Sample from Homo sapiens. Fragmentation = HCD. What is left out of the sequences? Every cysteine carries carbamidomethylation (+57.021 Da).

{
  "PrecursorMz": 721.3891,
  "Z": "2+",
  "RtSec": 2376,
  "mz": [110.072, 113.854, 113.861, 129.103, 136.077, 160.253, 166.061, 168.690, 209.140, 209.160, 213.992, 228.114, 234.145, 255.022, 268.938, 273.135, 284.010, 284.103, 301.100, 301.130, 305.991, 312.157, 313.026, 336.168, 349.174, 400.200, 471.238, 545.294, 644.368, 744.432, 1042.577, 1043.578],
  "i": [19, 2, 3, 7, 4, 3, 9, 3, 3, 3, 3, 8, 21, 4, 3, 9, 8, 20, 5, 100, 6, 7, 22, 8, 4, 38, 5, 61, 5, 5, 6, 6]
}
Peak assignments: 234.145 y2; 349.174 y3; 545.294 y5; 644.368 y6; 1042.577 y10; 301.130 b2; 400.200 b3; 471.238 b4; 129.103 y1-H2O; 273.135 a2; 312.157 PVD internal; 110.072 imm(H); 136.077 imm(Y); 1043.578 y10 iso1
Sequence: YHVAIDVVPVDSK
Assignment confidence: confident, 99%
Modified residues: none; Formula: C66H104N16O20; Explained intensity: 71%; Backbone bonds with an ion: 7 of 12; Source protein: T-box transcription factor TBX22 (TBX22, Q9Y458); Protein positions: 138-150; Protein's organism: Homo sapiens; Neutral mass: 1440.764 Da